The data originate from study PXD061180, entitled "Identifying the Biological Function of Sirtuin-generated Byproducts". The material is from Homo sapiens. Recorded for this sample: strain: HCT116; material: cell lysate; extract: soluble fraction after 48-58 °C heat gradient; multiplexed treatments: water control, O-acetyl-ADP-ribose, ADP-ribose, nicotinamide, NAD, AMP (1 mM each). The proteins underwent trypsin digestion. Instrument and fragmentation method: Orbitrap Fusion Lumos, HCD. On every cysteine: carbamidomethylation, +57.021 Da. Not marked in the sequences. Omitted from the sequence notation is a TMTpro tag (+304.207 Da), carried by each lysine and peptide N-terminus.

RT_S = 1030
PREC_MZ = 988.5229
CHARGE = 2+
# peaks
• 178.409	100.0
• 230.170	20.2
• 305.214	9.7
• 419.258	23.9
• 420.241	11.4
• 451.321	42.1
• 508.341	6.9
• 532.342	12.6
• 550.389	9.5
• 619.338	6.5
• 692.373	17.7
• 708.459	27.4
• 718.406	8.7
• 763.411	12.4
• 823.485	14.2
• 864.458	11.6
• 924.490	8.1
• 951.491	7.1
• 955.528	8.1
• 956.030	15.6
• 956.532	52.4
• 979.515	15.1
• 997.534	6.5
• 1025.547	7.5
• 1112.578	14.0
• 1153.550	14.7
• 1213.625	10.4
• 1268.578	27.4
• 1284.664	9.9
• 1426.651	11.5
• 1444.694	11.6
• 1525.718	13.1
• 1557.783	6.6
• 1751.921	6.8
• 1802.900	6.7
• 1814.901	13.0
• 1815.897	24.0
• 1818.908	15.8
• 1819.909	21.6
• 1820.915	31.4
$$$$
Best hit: NLCATSSDDGTVK (90%)
Monoisotopic mass: 1975.0178 Da | Mass error: +6.8 ppm | Share of listed intensity explained: 48% | Cleavages seen: 10 of 12 | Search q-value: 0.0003 | Taxon: Homo sapiens | Precursor neutral mass: 1975.031 Da | Cleavage: one end was not made by the enzyme
Peak identities:
451.32  y1
550.39  y2
708.46  y4
823.49  y5
1025.55  y7
1112.58  y8
1213.63  y9
1284.66  y10
1444.69  y11
1557.78  y12
419.26  b1
532.34  b2
692.37  b3
763.41  b4
864.46  b5
951.49  b6
1153.55  b8
1268.58  b9
1426.65  b11
1525.72  b12
979.52  precursor-H2O++
305.21  tag ion